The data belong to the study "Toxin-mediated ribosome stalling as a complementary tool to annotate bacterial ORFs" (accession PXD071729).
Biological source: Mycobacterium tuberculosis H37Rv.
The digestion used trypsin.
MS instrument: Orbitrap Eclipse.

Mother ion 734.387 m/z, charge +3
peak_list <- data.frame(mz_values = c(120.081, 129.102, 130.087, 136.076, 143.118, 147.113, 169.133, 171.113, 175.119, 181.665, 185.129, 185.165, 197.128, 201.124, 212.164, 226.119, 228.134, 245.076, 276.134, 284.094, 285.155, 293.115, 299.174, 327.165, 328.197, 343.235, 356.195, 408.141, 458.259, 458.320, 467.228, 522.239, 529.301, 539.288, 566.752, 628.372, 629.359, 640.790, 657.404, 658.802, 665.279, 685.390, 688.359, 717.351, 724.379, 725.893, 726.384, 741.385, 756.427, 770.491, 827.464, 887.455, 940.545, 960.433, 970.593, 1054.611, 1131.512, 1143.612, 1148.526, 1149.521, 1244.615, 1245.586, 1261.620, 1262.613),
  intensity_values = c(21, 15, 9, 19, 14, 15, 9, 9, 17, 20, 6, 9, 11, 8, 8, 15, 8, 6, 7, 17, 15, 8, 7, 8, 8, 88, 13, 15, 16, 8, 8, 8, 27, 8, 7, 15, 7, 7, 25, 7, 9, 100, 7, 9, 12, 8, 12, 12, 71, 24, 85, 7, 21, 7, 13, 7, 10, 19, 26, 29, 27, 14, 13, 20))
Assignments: {"y1-H2O": 129.102, "y1-NH3": 130.087, "Imm-Y": 136.076, "a2": 143.118, "y1": 147.113, "int. PV-CO": 169.133, "b2": 171.113, "int. LA": 185.129, "int. PV": 197.128, "int. LN": 228.134, "int. ED": 245.076, "b3": 285.155, "int. YE": 293.115, "int. LNA": 299.174, "a4": 328.197, "y3": 343.235, "b4": 356.195, "int. YED": 408.141, "y4": 458.259, "b5-NH3": 467.228, "y5": 529.301, "y6": 628.372, "y7": 685.390, "b8": 741.385, "y8": 756.427, "y9": 827.464, "y10": 940.545, "b11-NH3": 1131.512, "b11": 1148.526, "b11 isotope": 1149.521, "b12": 1261.620, "b12 isotope": 1262.613}
Suggested sequence: GLNAQTGVYEDLLAAGVADPVK (99%)
PTMs: none
Calculated monoisotopic mass: 2200.1376 Da
Bonds covered: 14 of 21
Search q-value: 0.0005